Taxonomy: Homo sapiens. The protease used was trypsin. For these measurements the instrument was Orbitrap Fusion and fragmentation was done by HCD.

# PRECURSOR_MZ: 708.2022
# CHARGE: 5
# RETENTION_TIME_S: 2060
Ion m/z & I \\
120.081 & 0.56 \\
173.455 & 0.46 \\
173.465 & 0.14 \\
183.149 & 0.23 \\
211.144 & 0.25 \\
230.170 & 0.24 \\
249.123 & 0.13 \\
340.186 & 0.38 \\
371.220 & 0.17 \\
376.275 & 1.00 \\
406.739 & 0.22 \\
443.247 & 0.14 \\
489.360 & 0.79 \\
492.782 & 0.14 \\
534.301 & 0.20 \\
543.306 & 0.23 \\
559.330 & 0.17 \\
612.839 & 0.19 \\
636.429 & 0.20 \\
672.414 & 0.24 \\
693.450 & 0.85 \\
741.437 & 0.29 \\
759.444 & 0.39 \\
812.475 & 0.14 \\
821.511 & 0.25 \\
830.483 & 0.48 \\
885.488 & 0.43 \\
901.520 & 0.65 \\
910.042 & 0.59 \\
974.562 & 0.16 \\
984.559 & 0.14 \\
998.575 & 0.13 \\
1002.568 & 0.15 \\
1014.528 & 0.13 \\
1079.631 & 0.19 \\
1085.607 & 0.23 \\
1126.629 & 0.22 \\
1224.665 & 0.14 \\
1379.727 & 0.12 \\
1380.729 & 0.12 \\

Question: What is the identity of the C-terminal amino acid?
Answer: Lysine [K].

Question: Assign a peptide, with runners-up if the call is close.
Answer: [+229.1629]-LESLSAATTFEPLEPVK[+229.1629]DTDIQGFLK[+229.1629]
Probability: 0.99
Alternatives: none

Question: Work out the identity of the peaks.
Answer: {"immonium F": 120.081, "int PL-CO": 183.149, "int PL": 211.144, "whole tag": 230.170, "int TF": 249.123, "int EPL": 340.186, "y1": 376.275, "y2": 489.360, "b3": 559.330, "y3": 636.429, "b4": 672.414, "y4": 693.450, "b5-H2O": 741.437, "b5": 759.444, "b6-H2O": 812.475, "y5": 821.511, "b6": 830.483, "int PVK[+229.1629]DTD": 885.488, "b7": 901.520, "y12^2": 910.042, "y13^2": 974.562, "b8-H2O": 984.559, "b8": 1002.568, "y15^2": 1079.631, "b9-H2O": 1085.607, "b11": 1379.727, "b11 13C": 1380.729}

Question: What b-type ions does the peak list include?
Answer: b3, b4, b5, b6, b7, b8 and b11.